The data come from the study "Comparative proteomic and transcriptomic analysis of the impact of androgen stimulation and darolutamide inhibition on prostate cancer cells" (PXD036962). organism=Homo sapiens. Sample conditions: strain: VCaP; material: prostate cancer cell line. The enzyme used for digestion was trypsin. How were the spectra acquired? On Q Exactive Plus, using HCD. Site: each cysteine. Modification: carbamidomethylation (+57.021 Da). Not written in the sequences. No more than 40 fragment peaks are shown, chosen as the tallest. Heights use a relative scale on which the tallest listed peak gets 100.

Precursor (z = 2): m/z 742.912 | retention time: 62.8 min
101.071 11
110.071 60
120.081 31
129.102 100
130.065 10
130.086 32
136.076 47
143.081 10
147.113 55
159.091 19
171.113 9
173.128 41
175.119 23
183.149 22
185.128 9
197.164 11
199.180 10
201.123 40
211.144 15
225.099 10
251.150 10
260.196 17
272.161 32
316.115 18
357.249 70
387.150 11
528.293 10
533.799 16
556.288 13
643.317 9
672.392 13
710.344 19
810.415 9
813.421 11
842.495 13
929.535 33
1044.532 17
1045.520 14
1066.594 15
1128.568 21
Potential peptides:
- SIAFHSAVSLDPIK (confidence 0.99)
Mods: none
Monoisotopic mass: 1483.8035 Da
Explained intensity: 74%
Backbone bonds with an ion: 9 of 13
Protein: Serine-threonine kinase receptor-associated protein (STRAP, Q9Y3F4)
Taxon: Homo sapiens
Precursor neutral mass: 1483.809 Da
Residues the ladder does not order: S1-I2, A7-V8, S9-D11
Annotation:
101.071 11 unknown
110.071 60 immonium H
120.081 31 immonium F
129.102 100 y1-H2O
130.065 10 unknown
130.086 32 y1-NH3
136.076 47 unknown
143.081 10 unknown
147.113 55 y1
159.091 19 unknown
171.113 9 internal-AV
173.128 41 a2
175.119 23 unknown
183.149 22 internal-PI-CO
185.128 9 internal-IA
197.164 11 unknown
199.180 10 unknown
201.123 40 b2
211.144 15 internal-PI
225.099 10 internal-HS
251.150 10 unknown
260.196 17 y2
272.161 32 b3
316.115 18 unknown
357.249 70 y3
387.150 11 unknown
528.293 10 a5
533.799 16 y10^2
556.288 13 b5
643.317 9 b6
672.392 13 y6
710.344 19 unknown
810.415 9 unknown
813.421 11 b8
842.495 13 y8
929.535 33 y9
1044.532 17 unknown
1045.520 14 unknown
1066.594 15 y10
1128.568 21 b11